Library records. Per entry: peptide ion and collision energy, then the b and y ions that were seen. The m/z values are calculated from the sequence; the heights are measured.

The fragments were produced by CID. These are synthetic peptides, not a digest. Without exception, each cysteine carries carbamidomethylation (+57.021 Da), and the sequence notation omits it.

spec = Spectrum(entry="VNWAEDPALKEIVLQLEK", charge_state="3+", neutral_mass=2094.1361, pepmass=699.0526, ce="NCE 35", mz=[214.119, 389.239, 400.198, 471.235, 517.298, 550.340, 600.278, 627.312, 630.382, 683.854, 690.927, 715.305, 729.451, 733.388, 748.440, 789.930, 812.961, 842.535, 848.480, 853.959, 910.501, 941.520, 971.577, 975.023, 996.479, 998.541, 1253.616], intensity=[50, 10, 70, 30, 30, 20, 10, 30, 60, 30, 240, 30, 130, 30, 100, 20, 340, 20, 550, 20, 20, 1000, 30, 30, 20, 70, 10], label=["b2", "y3", "b3", "b4", "y4", "y9 2+", "b5", "b11 2+", "y5", "b12 2+", "y12 2+", "b6", "y6", "b13 2+", "y13 2+", "b14 2+", "y14 2+", "y7", "y15 2+", "b15 2+", "b16 2+", "y16 2+", "y8", "b17 2+", "b9", "y17 2+", "b11"])

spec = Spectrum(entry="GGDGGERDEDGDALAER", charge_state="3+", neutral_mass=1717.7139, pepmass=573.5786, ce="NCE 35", mz=[175.119, 230.077, 244.645, 280.164, 287.099, 304.162, 337.677, 344.120, 366.188, 372.649, 375.199, 423.701, 437.170, 473.163, 488.283, 494.684, 523.195, 545.736, 559.320, 580.708, 616.227, 623.787, 629.264, 672.769, 674.347, 688.308, 708.287, 716.819, 731.368, 744.291, 745.329, 772.808, 802.843, 846.395, 873.333, 988.360, 1045.382, 1160.409, 1231.446], intensity=[30, 70, 50, 30, 50, 150, 10, 20, 10, 20, 1000, 40, 140, 50, 780, 280, 170, 50, 530, 40, 630, 140, 50, 360, 180, 120, 120, 220, 250, 40, 520, 30, 160, 110, 80, 40, 20, 30, 40], label=["y1", "b3", "y4 2+", "y5 2+", "b4", "y2", "y6 2+", "b5", "y7 2+", "b8 2+", "y3", "y8 2+", "b9 2+", "b6", "y4", "b10 2+", "b11 2+", "y10 2+", "y5", "b12 2+", "b13 2+", "y11 2+", "b7", "b14 2+", "y6", "y12 2+", "b15 2+", "y13 2+", "y7", "b8", "y14 2+", "b16 2+", "y15 2+", "y8", "b9", "b10", "b11", "b12", "b13"])

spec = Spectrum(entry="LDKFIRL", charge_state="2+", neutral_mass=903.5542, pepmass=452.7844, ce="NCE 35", mz=[132.102, 229.118, 288.203, 338.729, 357.213, 387.237, 396.242, 401.287, 504.282, 548.355, 617.366, 676.450, 773.467, 791.477], intensity=[10, 70, 100, 1000, 70, 450, 710, 340, 120, 810, 40, 290, 110, 60], label=["y1", "b2", "y2", "y5 2+", "b3", "b6 2+", "y6 2+", "y3", "b4", "y4", "b5", "y5", "b6", "y6"])

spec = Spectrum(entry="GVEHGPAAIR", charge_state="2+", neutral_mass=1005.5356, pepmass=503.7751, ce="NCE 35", mz=[157.097, 175.119, 288.203, 324.659, 359.240, 360.177, 361.209, 416.719, 423.199, 425.730, 430.277, 475.264, 480.220, 527.330, 584.352, 648.310, 719.347, 721.410, 832.431, 850.453], intensity=[20, 50, 50, 20, 30, 10, 770, 330, 280, 240, 20, 40, 240, 440, 1000, 30, 50, 220, 90, 50], label=["b2", "y1", "y2", "b7 2+", "y3", "b8 2+", "y7 2+", "b9 2+", "b4", "y8 2+", "y4", "y9 2+", "b5", "y5", "y6", "b7", "b8", "y7", "b9", "y8"])

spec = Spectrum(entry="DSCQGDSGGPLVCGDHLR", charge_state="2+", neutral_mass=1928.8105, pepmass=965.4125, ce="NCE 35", mz=[425.262, 491.155, 540.289, 548.177, 590.798, 597.310, 634.314, 663.204, 691.828, 720.338, 750.236, 757.341, 807.257, 821.815, 856.409, 864.279, 878.357, 907.899, 1066.546, 1074.416, 1123.568, 1173.484, 1180.589, 1267.621, 1382.648, 1439.670, 1755.706], intensity=[250, 62, 62, 125, 62, 156, 94, 625, 94, 562, 31, 1000, 31, 94, 344, 156, 31, 656, 281, 62, 188, 156, 219, 500, 94, 188, 94], label=["y3", "b4", "y4", "b5", "y11 2+", "y5", "y12 2+", "b6", "y13 2+", "y14 2+", "b7", "y6", "b8", "b16 2+", "y7", "b9", "b17 2+", "y17 2+", "y9", "b11", "y10", "b12", "y11", "y12", "y13", "y14", "b17"])

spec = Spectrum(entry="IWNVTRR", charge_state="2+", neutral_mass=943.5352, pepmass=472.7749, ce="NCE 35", mz=[175.119, 300.171, 414.214, 416.233, 645.379, 770.431], intensity=[667, 667, 333, 1000, 667, 1000], label=["y1", "b2", "b3", "y6 2+", "y5", "b6"])

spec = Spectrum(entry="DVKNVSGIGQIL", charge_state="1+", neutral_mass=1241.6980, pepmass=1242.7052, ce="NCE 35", mz=[430.266, 457.241, 543.350, 556.309, 600.372, 643.341, 687.404, 700.362, 786.472, 813.446, 870.468, 900.515, 998.527, 1028.610, 1111.611, 1127.678], intensity=[83, 125, 62, 479, 1000, 292, 396, 146, 333, 812, 229, 188, 667, 271, 979, 271], label=["y4", "b4", "y5", "b5", "y6", "b6", "y7", "b7", "y8", "b8", "b9", "y9", "b10", "y10", "b11", "y11"])

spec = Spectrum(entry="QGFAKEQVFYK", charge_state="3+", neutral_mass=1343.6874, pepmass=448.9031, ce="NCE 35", mz=[407.211, 457.245, 471.258, 506.777, 556.313, 580.311], intensity=[100, 400, 1000, 400, 200, 300], label=["y6 2+", "y3", "y7 2+", "y8 2+", "y4", "y9 2+"])

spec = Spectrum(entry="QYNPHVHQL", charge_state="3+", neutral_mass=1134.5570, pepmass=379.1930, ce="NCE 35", mz=[260.160, 317.177, 365.703, 370.180, 422.725, 438.709, 496.288, 502.738, 503.225, 504.257], intensity=[77, 154, 1000, 846, 615, 77, 77, 385, 385, 154], label=["y2", "y5 2+", "y6 2+", "b6 2+", "y7 2+", "b7 2+", "y4", "b8 2+", "b4", "y8 2+"])

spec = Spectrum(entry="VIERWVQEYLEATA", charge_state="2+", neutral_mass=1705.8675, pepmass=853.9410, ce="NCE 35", mz=[391.182, 504.266, 602.311, 658.854, 667.330, 723.375, 758.893, 783.451, 796.372, 809.417, 911.510, 924.431, 1040.552, 1203.616, 1316.700, 1445.742, 1516.779], intensity=[10, 10, 30, 100, 40, 250, 350, 60, 30, 1000, 40, 20, 50, 80, 80, 50, 20], label=["y4", "y5", "b9 2+", "b10 2+", "y6", "b11 2+", "b12 2+", "b6", "y7", "b13 2+", "b7", "y8", "b8", "b9", "b10", "b11", "b12"])

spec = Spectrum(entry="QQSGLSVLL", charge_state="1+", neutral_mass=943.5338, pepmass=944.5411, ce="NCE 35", mz=[344.254, 401.178, 431.286, 514.262, 601.392, 688.424, 700.362, 813.446], intensity=[30, 20, 40, 110, 90, 140, 520, 1000], label=["y3", "b4", "y4", "b5", "y6", "y7", "b7", "b8"])

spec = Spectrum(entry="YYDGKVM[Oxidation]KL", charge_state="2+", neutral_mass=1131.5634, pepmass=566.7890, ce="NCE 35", mz=[253.654, 260.197, 327.134, 346.212, 403.726, 407.232, 442.161, 485.257, 499.182, 501.242, 506.301, 627.277, 634.396, 691.417, 726.346, 806.444, 873.381, 969.507, 1001.476], intensity=[33, 88, 286, 33, 176, 77, 275, 308, 33, 231, 121, 99, 33, 363, 55, 1000, 143, 77, 22], label=["y4 2+", "y2", "b2", "y6 2+", "y7 2+", "y3", "b3", "y8 2+", "b4", "b8 2+", "y4", "b5", "y5", "y6", "b6", "y7", "b7", "y8", "b8"])

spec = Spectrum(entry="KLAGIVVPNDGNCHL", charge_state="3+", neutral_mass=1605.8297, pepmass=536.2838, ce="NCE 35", mz=[341.237, 358.145, 389.763, 429.191, 446.784, 463.693, 483.329, 504.298, 513.227, 562.761, 582.397, 600.256, 681.466, 683.333, 715.283, 738.375, 739.875, 829.326, 926.378], intensity=[70, 10, 10, 10, 30, 1000, 70, 60, 80, 60, 160, 40, 470, 40, 30, 190, 110, 20, 120], label=["b7 2+", "y6 2+", "b8 2+", "y3", "b9 2+", "y8 2+", "b5", "b10 2+", "y9 2+", "y10 2+", "b6", "y5", "b7", "y13 2+", "y6", "b14 2+", "y14 2+", "y7", "y8"])

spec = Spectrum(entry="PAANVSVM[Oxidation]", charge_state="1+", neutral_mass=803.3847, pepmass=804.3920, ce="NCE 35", mz=[240.134, 265.122, 352.154, 354.177, 451.222, 453.246, 540.278, 565.265, 636.302, 639.346], intensity=[43, 29, 43, 357, 71, 1000, 300, 71, 86, 557], label=["b3", "y2", "y3", "b4", "y4", "b5", "b6", "y5", "y6", "b7"])